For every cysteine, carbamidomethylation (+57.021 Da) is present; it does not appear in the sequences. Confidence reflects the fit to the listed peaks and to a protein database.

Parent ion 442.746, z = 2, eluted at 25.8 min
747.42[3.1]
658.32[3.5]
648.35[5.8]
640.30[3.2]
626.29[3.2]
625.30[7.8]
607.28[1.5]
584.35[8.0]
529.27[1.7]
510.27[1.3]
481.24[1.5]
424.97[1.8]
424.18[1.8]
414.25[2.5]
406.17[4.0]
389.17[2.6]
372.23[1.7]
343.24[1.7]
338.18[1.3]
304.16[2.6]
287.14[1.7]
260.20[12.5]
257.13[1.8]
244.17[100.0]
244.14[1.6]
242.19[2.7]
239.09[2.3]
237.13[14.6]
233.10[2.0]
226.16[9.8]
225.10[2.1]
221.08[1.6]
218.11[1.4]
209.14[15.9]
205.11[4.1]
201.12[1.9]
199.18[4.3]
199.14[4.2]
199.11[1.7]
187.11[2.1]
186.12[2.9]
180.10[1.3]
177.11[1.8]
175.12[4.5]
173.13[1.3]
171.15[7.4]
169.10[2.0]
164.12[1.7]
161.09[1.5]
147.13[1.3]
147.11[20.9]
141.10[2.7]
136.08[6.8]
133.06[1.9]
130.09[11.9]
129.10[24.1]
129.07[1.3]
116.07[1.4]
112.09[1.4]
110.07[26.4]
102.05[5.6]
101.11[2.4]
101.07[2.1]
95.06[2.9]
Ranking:
1) HVTTADLK (99%)
Modified residues: none; Formula: C38H65N11O13; Calculated monoisotopic mass: 883.4763 Da; Bonds covered: 6 of 7; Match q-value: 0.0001; Protein: DNA-directed RNA polymerase II subunit RPB3 (732923, Q1HQ43); Species: Bombyx mori; Stretches of unproven order: T4-A5
Fragment annotation: {"101.11": "K immonium", "110.07": "H immonium", "129.10": "y1-H2O", "130.09": "y1-NH3", "147.11": "y1", "209.14": "a2", "237.13": "b2", "242.19": "y2-H2O", "260.20": "y2", "338.18": "b3", "389.17": "internal-TTAD", "510.27": "b5", "607.28": "b6-H2O", "625.30": "b6", "648.35": "y6", "747.42": "y7"}

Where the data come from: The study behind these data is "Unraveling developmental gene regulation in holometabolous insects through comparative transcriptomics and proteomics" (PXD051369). Taxonomy: Bombyx mori. Conditions of this sample: material: whole animal; time: egg, freshly laid (white); stage: egg. The proteins were cleaved with trypsin. Which instrument and fragmentation? Orbitrap Exploris 480 and HCD.